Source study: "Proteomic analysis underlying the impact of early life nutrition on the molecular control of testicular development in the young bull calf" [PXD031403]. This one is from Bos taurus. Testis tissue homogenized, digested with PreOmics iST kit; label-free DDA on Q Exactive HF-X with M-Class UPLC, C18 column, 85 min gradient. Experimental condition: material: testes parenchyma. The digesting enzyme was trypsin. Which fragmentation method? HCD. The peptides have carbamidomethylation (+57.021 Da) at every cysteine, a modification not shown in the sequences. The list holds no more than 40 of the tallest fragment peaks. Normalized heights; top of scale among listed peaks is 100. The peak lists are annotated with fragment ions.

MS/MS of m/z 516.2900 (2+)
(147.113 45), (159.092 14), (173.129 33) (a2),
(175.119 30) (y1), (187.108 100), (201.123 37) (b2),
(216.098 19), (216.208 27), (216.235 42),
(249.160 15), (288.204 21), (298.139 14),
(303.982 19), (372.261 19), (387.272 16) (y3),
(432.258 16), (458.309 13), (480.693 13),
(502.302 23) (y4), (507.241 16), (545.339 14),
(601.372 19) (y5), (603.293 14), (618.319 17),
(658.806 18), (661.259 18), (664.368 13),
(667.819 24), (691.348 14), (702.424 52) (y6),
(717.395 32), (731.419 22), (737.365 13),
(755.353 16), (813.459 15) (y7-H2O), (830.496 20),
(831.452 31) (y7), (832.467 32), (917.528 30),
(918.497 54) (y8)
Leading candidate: LSETVDLVR
Probability: 0.99
Modified residues: none; Elemental formula: C44H78N12O16; Mass error: -0.4 ppm; Explained intensity: 31%; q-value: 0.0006; Precursor neutral mass: 1030.565 Da